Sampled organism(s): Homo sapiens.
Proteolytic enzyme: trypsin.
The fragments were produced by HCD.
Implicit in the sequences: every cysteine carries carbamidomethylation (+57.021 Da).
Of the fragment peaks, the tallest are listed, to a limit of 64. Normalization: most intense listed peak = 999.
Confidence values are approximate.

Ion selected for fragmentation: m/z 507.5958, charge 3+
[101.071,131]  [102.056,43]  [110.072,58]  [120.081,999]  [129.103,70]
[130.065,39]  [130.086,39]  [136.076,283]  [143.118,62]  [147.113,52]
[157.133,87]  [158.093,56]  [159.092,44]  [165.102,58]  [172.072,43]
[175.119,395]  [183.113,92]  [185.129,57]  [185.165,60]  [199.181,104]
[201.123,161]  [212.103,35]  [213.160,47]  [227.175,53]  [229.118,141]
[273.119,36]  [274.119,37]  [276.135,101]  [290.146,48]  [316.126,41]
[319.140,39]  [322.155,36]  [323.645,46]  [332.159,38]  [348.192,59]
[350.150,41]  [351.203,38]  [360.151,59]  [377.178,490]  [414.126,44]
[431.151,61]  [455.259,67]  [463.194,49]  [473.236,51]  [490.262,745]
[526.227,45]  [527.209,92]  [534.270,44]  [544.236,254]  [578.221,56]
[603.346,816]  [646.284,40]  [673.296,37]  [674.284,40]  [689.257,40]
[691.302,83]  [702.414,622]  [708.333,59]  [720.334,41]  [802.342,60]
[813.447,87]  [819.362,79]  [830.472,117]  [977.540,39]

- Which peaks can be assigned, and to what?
  - y1, 175.119
- y2, 290.146
- y3, 377.178
- y4, 490.262
- y5, 603.346
- y6, 702.414
- y7, 830.472
- y8, 977.540
- b2, 229.118
- b6, 544.236
- b7, 691.302
- b8, 819.362
- y1-NH3, 158.093
- y2-NH3, 273.119
- y3-NH3, 360.151
- y4-NH3, 473.236
- y7-NH3, 813.447
- b6-H2O, 526.227
- b6-NH3, 527.209
- b7-H2O, 673.296
- b7-NH3, 674.284
- b8-NH3, 802.342
- a2, 201.123
- internal-GN, 172.072
- internal-VL-CO, 185.165
- internal-LL-CO, 199.181
- internal-VL, 213.160
- internal-LL, 227.175
- internal-FQ, 276.135
- internal-GSGN, 316.126
- internal-GNF, 319.140
- immonium Q, 101.071
- immonium F, 120.081

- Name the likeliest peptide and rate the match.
  IDGSGNFQVLLSDR (confident)

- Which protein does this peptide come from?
  von Willebrand factor (VWF, P04275), residues 140 to 153.